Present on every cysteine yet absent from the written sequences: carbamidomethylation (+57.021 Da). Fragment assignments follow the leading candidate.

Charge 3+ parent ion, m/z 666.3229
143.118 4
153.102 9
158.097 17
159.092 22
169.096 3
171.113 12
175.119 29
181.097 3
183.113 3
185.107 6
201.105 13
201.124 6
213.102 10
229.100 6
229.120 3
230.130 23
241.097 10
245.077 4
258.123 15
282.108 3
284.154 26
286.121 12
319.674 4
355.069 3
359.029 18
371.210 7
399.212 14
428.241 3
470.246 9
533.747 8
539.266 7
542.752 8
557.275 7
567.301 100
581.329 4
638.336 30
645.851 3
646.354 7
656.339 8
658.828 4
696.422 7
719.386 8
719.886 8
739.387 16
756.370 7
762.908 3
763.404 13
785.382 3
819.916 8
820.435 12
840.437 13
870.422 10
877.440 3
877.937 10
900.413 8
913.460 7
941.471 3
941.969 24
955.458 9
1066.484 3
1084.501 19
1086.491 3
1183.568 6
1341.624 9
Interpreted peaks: internal-GL-CO at 143.118, imm W at 159.092, internal-AP at 169.096, internal-GL at 171.113, y1 at 175.119, internal-TV-H2O at 183.113, internal-PM-CO at 201.105, internal-TV at 201.124, internal-PM at 229.100, internal-VE at 229.120, a2 at 230.130, internal-ED at 245.077, b2 at 258.123, y5++ at 284.154, internal-PMG at 286.121, y6++ at 319.674, y3 at 399.212, y4 at 470.246, y10-H2O++ at 533.747, y10++ at 542.752, internal-PMGLGT at 557.275, y5 at 567.301, y6 at 638.336, y7 at 739.387, y15++ at 756.370, y8 at 840.437, y17++ at 870.422, b9 at 913.460, y9 at 955.458, y10-H2O at 1066.484, y10 at 1084.501, y11 at 1183.568, y13 at 1341.624
Potential peptides: {"WAPMGLGTVEDTTAPASHR": "99%"}
Modified residues: none | Molecular formula: C86H133N25O28S | Share of listed intensity explained: 66% | Protein: Multisubunit potassium/proton antiporter, PhaD subunit (Pden_1287, A1B1J8) | Residues: 391-409 | Species: Paracoccus denitrificans | Measured neutral mass: 1995.947 Da

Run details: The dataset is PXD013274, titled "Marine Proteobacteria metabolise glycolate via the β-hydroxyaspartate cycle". The sample analysed here came from Paracoccus denitrificans PD1222. Sample conditions: strain: PD1222; material: cells; time: mid-exponential phase; extract: SDS lysate, tryptic peptides (SP3). Digestion was done with trypsin. What were the spectra measured on? Q Exactive.